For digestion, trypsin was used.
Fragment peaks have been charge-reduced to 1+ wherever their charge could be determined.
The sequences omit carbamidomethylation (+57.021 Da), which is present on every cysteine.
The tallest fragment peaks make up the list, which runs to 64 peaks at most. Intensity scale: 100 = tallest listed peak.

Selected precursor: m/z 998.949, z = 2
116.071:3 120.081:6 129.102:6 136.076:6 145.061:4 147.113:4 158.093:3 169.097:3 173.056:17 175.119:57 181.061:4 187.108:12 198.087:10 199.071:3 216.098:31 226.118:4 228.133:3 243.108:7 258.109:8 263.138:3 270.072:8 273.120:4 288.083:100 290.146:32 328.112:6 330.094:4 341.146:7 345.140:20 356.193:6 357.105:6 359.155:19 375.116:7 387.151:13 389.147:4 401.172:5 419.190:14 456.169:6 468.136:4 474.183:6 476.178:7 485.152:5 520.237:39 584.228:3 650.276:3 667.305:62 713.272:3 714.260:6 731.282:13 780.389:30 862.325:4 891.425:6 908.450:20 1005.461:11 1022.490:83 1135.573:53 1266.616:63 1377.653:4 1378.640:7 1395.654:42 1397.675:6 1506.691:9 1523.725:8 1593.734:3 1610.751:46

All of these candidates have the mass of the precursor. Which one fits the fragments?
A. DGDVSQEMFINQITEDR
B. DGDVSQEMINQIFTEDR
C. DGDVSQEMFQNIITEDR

Option B, DGDVSQEMINQIFTEDR.

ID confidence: secure, 99%
Assigned peaks: 120.081: F immonium, 145.061: a2+, 158.093: y1-NH3+, 169.097: int VS-H2O, 173.056: b2+, 175.119: y1+, 187.108: int VS, 198.087: int SQ-H2O, 216.098: int SQ, 228.133: int IN, 243.108: int NQ, 258.109: int QE, 270.072: b3-H2O+, 273.120: y2-NH3+, 288.083: b3+, 290.146: y2+, 345.140: int SQE, 356.193: int INQ, 359.155: a4+, 387.151: b4+, 389.147: int QEM, 419.190: y3+, 456.169: b5-H2O+, 474.183: b5+, 476.178: int SQEM, 520.237: y4+, 584.228: b6-H2O+, 650.276: y5-NH3+, 667.305: y5+, 713.272: b7-H2O+, 714.260: b7-NH3+, 731.282: b7+, 780.389: y6+, 862.325: b8+, 891.425: y7-NH3+, 908.450: y7+, 1005.461: y8-NH3+, 1022.490: y8+, 1135.573: y9+, 1266.616: y10+, 1377.653: y11-H2O+, 1378.640: y11-NH3+, 1395.654: y11+, 1506.691: y12-NH3+, 1523.725: y12+, 1593.734: y13-NH3+, 1610.751: y13+